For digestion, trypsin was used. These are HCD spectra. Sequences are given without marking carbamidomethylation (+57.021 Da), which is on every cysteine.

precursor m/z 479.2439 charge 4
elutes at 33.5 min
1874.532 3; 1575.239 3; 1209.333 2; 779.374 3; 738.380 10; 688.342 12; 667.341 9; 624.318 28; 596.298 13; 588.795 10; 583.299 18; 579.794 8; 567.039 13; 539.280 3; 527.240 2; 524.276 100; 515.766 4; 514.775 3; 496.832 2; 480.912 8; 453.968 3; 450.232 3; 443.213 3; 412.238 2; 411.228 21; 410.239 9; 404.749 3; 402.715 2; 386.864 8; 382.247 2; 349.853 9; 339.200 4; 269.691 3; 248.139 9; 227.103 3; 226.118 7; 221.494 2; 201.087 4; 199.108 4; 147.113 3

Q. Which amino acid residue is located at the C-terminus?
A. The residue is arginine (R).

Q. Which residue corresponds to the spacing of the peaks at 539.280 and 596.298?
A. Between the peaks lies a gap of 57.018, matching glycine (G), for which the residue mass is 57.021.

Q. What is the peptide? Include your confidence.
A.
1. PGALAEGAAEPEPQRHAGR (99%)

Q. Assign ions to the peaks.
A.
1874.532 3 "unknown"; 1575.239 3 "unknown"; 1209.333 2 "unknown"; 779.374 3 "y15-H2O^2"; 738.380 10 "b9"; 688.342 12 "y13^2"; 667.341 9 "b8"; 624.318 28 "y11^2"; 596.298 13 "b7"; 588.795 10 "y10^2"; 583.299 18 "unknown"; 579.794 8 "y10-H2O^2"; 567.039 13 "unknown"; 539.280 3 "b6"; 527.240 2 "unknown"; 524.276 100 "y9^2"; 515.766 4 "y9-NH3^2"; 514.775 3 "unknown"; 496.832 2 "unknown"; 480.912 8 "unknown"; 453.968 3 "unknown"; 450.232 3 "unknown"; 443.213 3 "unknown"; 412.238 2 "unknown"; 411.228 21 "y7^2"; 410.239 9 "b5"; 404.749 3 "unknown"; 402.715 2 "y7-NH3^2"; 386.864 8 "unknown"; 382.247 2 "a5"; 349.853 9 "y9^3"; 339.200 4 "b4"; 269.691 3 "unknown"; 248.139 9 "unknown"; 227.103 3 "internal-EP"; 226.118 7 "b3"; 221.494 2 "unknown"; 201.087 4 "internal-AE"; 199.108 4 "internal-EP-CO"; 147.113 3 "unknown"

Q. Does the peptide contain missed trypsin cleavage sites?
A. Total missed: 1 (after R15).

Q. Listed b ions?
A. b3, b4, b5, b6, b7, b8 and b9.

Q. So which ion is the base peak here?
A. m/z 524.276, ion y9^2, the last 9 residues (PEPQRHAGR), charge 2+.